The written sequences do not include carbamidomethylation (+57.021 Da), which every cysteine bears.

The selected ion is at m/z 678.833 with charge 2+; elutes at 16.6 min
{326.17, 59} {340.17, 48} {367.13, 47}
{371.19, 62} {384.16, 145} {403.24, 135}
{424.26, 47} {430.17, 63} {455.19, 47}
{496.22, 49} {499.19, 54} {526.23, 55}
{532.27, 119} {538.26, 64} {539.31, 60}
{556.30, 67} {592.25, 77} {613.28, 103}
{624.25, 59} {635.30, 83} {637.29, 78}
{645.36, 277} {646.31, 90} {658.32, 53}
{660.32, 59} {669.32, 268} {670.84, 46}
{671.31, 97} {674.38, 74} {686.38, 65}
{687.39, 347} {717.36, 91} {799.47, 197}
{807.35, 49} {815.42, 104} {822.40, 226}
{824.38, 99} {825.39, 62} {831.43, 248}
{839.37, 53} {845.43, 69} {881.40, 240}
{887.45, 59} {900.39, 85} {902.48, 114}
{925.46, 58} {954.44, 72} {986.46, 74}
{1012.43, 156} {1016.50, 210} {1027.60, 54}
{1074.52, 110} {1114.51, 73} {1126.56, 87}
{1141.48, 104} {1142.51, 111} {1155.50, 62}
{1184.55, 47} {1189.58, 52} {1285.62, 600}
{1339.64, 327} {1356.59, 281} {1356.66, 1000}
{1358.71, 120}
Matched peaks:
1356.66 parent
1285.62 y12
645.36 y6
831.43 y7
403.24 y4
532.27 y5
902.48 y8
1074.52 y10
954.44 b9
430.17 int GDAW
825.39 b8
526.23 b6
455.19 b5
Top candidate: APNGDAWIEAQGK, probability 99%
Mods: none | Chemical formula: C59H89N17O20 | Calculated mass: 1355.6470 Da | Taxon: Plasmodium berghei | Precursor neutral mass: 1355.651 Da

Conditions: The protease used was trypsin. Instrument for these spectra: timsTOF Pro.